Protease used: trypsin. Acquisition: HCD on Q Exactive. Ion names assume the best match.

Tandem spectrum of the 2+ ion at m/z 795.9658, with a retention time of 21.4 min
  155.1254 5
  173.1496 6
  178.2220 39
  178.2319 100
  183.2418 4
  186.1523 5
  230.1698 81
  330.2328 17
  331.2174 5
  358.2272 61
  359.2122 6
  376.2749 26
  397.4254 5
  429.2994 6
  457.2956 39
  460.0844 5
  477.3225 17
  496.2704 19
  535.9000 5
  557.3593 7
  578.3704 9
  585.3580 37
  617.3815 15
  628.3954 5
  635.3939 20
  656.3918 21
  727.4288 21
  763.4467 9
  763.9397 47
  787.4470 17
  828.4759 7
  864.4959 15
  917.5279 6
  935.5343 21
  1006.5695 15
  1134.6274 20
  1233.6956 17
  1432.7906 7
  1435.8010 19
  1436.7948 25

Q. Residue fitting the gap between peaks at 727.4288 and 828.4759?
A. The gap equals 101.0471 and corresponds to threonine (T), which has a residue mass of 101.0477.

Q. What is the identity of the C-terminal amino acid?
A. K, that is, lysine.

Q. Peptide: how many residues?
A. Residues: 11.

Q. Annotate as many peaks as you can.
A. y1 +K(+229.16) 376.2749 | y2 +T 477.3225 | y3 +T 578.3704 | y4 +G 635.3939 | y5 +Q 763.4467 | y6 +T 864.4959 | y7 +A 935.5343 | y8 +A 1006.5695 | y9 +Q 1134.6274 | y10 +V 1233.6956 | b1 +(+229.16)-Q 358.2272 | b2 +V 457.2956 | b3 +Q 585.3580 | b4 +A 656.3918 | b5 +A 727.4288 | b6 +T 828.4759 | y4-H2O 617.3815 | y7-H2O 917.5279 | a1 330.2328 | a2 429.2994 | a3 557.3593 | a4 628.3954 | precursor-NH3^2 787.4470 | whole tag 230.1698

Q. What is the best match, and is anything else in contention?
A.
  (+229.16)-QVQAATQGTTK(+229.16) (99%)